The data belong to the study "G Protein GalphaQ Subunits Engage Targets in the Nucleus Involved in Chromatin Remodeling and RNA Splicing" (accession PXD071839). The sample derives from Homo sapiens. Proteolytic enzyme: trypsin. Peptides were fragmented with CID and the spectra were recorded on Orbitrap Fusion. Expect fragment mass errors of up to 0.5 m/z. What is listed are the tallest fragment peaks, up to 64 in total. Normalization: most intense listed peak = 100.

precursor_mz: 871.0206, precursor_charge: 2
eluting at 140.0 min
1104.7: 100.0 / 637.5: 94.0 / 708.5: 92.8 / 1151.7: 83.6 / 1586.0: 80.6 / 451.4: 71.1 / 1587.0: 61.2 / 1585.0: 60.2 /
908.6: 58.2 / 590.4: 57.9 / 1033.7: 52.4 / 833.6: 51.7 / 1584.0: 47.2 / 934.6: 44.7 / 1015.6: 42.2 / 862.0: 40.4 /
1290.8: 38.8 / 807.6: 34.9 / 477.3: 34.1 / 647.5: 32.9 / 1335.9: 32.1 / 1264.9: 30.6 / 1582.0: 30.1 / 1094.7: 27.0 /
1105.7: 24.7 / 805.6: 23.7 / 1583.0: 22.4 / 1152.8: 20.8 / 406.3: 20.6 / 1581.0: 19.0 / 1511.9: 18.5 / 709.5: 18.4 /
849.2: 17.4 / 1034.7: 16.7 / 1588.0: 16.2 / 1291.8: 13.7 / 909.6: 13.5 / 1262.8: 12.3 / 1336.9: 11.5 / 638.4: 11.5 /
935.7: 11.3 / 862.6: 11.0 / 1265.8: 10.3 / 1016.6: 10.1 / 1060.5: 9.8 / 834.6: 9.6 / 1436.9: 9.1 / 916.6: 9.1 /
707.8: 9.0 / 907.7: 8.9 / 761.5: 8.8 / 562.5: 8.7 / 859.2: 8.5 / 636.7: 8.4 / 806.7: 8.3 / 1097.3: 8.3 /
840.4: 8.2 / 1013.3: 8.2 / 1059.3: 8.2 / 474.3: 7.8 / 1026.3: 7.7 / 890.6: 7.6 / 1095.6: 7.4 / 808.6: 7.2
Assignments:
451.4 → y1
637.5 → y2
708.5 → y3
807.6 → y4
908.6 → y5
1094.7 → y6
1151.7 → y7
1264.9 → y8
1335.9 → y9
406.3 → b1
477.3 → b2
590.4 → b3
647.5 → b4
833.6 → b5
934.6 → b6
1033.7 → b7
1104.7 → b8
1290.8 → b9
890.6 → y5-H2O
916.6 → b6-H2O
1015.6 → b7-H2O
562.5 → a3
805.6 → a5
1262.8 → a9
862.0 → precursor-H2O^2+
638.4 → y2 13C
709.5 → y3 13C
808.6 → y4 13C
834.6 → b5 13C
909.6 → y5 13C
935.7 → b6 13C
1016.6 → b7-H2O 13C
1034.7 → b7 13C
1095.6 → y6 13C
1105.7 → b8 13C
1152.8 → y7 13C
1265.8 → y8 13C
1291.8 → b9 13C
1336.9 → y9 13C
Candidate sequences:
#1 [TMTpro]-TALGWTVAWK[TMTpro]	99%
Explained intensity: 72%
Bond coverage: 9 of 9
Protein: Streptavidin (P22629)
Location: 95-104
Protein's organism: Streptomyces avidinii
Observed mass: 1740.027 Da
Cleavage: one end was not made by the enzyme
Stretches of unproven order: none